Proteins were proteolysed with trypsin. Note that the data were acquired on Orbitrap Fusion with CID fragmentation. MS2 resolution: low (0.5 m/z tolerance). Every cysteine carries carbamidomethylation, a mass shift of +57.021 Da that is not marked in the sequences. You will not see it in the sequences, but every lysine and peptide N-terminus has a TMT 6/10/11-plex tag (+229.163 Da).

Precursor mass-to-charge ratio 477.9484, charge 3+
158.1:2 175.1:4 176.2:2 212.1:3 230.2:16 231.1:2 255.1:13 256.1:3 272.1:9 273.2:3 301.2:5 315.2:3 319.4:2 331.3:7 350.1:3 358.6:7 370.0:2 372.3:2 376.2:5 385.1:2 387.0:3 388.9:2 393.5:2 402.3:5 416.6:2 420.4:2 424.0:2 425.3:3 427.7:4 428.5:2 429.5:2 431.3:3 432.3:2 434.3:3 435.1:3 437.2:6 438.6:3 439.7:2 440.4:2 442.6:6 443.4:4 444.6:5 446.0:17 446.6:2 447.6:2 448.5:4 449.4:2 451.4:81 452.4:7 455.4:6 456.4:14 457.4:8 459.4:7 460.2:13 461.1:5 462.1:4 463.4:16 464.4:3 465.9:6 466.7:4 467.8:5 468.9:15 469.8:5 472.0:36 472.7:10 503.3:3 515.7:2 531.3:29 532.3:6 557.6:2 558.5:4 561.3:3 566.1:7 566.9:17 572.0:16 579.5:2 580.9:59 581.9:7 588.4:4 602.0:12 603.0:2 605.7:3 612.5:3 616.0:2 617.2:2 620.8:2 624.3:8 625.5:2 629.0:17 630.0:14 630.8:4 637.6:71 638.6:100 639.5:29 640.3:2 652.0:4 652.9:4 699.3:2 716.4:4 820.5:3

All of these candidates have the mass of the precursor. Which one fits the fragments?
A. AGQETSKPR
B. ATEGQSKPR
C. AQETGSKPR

Answer: B
Looking at matched b and y ions, we get 9 for A, 14 for B and 12 for C.

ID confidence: confident
Interpreted peaks: 175.1 y1; 255.1 y2-NH3; 272.1 y2; 301.2 b1; 451.4 y6^2; 472.0 p-H2O^3; 503.3 a3; 531.3 b3; 532.3 b3 isotope; 572.0 b7-H2O^2; 580.9 b7^2; 588.4 b4